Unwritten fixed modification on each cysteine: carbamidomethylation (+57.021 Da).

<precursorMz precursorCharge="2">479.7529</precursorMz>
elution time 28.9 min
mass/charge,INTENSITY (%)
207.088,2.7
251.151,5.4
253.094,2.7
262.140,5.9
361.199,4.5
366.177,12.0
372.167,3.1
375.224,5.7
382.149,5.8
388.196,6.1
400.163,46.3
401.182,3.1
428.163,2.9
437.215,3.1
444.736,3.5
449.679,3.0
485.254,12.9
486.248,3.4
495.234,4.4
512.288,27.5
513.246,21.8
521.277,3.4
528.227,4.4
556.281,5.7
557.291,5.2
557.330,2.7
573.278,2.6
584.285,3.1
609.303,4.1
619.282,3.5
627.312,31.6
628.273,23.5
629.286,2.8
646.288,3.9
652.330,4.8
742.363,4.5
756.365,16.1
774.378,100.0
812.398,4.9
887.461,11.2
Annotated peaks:
y2: 262.140
y3: 375.224
y4: 512.288
y5: 627.312
y6: 774.378
y7: 887.461
b5: 584.285
b7: 812.398
y5-H2O: 609.303
y6-H2O: 756.365
int(HI): 251.151
int(DH): 253.094
int(DHI): 366.177
int(FDH): 400.163
int(IFDH): 513.246
Proposed sequence: AIFDHIDK
Conf.: secure, 99%
Could also be: none
Theoretical neutral mass: 957.4920 Da | Error: -0.8 ppm | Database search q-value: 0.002 | Precursor neutral mass: 957.491 Da | Order taken from the database: none

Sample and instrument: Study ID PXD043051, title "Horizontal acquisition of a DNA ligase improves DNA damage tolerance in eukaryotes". In terms of species, the sample is from Adineta vaga. Sample conditions: material: whole animal soluble protein extract. Enzymatic digestion was performed using trypsin. Mass spectrometer used: timsTOF Pro.